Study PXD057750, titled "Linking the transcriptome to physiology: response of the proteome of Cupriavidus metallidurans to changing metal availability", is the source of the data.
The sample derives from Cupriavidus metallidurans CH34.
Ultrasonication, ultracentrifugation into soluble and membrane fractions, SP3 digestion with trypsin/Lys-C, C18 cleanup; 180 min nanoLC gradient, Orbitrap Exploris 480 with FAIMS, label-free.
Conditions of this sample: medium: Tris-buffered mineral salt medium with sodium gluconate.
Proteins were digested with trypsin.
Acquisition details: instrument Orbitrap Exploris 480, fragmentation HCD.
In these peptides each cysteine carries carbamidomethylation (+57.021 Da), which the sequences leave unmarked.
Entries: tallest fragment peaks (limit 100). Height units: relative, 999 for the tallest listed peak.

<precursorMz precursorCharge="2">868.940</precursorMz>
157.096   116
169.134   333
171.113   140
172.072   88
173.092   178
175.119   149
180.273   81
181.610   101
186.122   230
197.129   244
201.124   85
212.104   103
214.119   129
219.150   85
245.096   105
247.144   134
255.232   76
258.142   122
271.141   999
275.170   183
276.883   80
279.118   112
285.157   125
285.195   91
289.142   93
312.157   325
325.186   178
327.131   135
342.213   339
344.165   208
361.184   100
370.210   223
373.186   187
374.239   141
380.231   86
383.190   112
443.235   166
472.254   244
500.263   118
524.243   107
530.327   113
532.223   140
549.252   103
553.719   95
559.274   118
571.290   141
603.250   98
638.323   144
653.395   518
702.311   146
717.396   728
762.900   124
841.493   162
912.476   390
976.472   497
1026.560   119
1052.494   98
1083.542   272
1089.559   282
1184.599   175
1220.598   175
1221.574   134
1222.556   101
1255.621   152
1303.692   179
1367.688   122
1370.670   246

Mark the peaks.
{"b3": 271.141, "y6": 717.396, "y6-64": 653.395, "y9": 976.472, "y9-64": 912.476, "a4": 342.213, "y10": 1089.559, "b4": 370.210, "int. PM(+15.99)V": 344.165, "y2": 275.170, "y11": 1220.598, "int. PM(+15.99)VV": 443.235, "int. PM(+15.99)VVQ": 571.290, "y3": 374.239, "y2-17": 258.142, "y12": 1367.688, "b2": 157.096, "int. NVF": 361.184}

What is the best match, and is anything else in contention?
VGNVFMIGSDPM(+15.99)VVQK
Confidence: very strong
Probably mixed in: TAPVDATGADYFNAVVK, charge 2, m/z 869.94; its peaks: b2 173.092, y5 530.327, y10 1083.542, y11 1184.599, y12 1255.621